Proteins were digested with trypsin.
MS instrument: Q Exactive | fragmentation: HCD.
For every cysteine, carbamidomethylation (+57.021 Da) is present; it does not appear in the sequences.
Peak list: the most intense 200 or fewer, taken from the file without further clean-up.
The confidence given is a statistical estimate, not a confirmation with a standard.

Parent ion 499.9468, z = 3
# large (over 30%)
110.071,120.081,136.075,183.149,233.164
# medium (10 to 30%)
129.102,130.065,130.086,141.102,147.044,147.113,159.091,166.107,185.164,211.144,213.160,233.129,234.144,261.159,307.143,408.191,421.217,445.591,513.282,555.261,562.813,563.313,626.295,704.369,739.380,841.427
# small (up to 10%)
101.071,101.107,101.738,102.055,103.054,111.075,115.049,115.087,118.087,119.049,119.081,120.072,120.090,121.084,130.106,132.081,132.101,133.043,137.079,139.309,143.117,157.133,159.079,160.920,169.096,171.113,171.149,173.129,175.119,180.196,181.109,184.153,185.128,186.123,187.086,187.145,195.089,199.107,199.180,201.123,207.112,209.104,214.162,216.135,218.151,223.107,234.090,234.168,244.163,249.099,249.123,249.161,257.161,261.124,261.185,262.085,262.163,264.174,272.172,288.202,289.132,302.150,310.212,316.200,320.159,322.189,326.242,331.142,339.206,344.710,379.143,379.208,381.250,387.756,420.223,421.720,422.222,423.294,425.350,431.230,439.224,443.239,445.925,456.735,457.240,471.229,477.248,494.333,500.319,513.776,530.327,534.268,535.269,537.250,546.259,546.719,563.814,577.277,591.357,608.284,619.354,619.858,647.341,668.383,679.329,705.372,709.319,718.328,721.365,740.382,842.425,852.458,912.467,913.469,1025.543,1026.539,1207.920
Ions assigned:
mz,ion
101.107,imm K
110.071,imm H
111.075,imm H iso1
129.102,y1-H2O
130.086,y1-NH3
130.106,y1-H2O iso1
136.075,imm Y
137.079,imm Y iso1
147.113,y1
159.091,imm W
216.135,y2-H2O
233.129,a2
234.144,y2
261.124,b2
310.212,internal-PIV
322.189,internal-LAH
326.242,internal-IVL
331.142,internal-GWS
379.208,internal-LAHG
420.223,y3
421.217,y8++
421.720,y8++ iso1
422.222,y8++ iso2
423.294,internal-PIVL
445.591,y13+++
445.925,y13+++ iso1
456.735,y9++
457.240,y9++ iso1
477.248,y4
494.333,internal-PIVLA
513.282,y10++
534.268,y5
535.269,y5 iso1
562.813,y11++
563.313,y11++ iso1
563.814,y11++ iso2
619.354,y12++
619.858,y12++ iso1
647.341,y6
704.369,y7
705.372,y7 iso1
841.427,y8
842.425,y8 iso1
912.467,y9
913.469,y9 iso1
1025.543,y10
1026.539,y10 iso1
Ranked matches:
  YPIVLAHGLGGWSK	99%
Modified residues: none; Chemical formula: C72H108N18O17; Calculated mass: 1496.8140 Da; Precursor error: +3.1 ppm; Intensity explained: 41%; Backbone bonds with an ion: 13 of 13; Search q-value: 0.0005